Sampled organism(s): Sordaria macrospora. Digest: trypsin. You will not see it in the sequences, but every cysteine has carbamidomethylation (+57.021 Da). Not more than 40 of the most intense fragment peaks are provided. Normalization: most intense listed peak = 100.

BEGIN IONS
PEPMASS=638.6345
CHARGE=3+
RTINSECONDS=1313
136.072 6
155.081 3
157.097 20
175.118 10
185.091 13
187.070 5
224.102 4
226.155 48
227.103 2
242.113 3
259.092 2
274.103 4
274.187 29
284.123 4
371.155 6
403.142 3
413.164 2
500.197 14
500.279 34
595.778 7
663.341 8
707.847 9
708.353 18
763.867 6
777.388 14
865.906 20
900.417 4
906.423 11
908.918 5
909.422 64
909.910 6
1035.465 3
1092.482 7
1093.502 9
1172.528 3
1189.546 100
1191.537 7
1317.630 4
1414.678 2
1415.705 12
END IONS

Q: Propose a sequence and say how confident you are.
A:
#1 PSGEEPKPGEENYPEVR - confident, 99%

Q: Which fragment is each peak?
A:
155.08 internal-PG
157.10 a2
175.12 y1
185.09 b2
187.07 internal-GE
224.10 b3-H2O
226.16 internal-PK
227.10 internal-EP
242.11 b3
259.09 internal-EE
274.10 internal-SGE
274.19 y2
284.12 internal-PGE
371.16 b4
403.14 internal-SGEE
413.16 internal-GEEP
500.20 b5
500.28 y4
663.34 y5
707.85 y12++
763.87 y13-NH3++
777.39 y6
900.42 y16-NH3++
906.42 y7
908.92 y16++
1035.47 y8
1092.48 y9
1172.53 y10-NH3
1189.55 y10
1317.63 y11
1414.68 y12

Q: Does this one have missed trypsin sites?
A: No.

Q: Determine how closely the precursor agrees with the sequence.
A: The expected m/z is 638.6340, making the error +0.7 ppm.

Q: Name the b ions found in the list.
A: b2, b3, b4 and b5.

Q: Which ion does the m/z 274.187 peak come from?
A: The peak at m/z 274.187 comes from y2, that is, the last 2 residues (VR), charge 1+.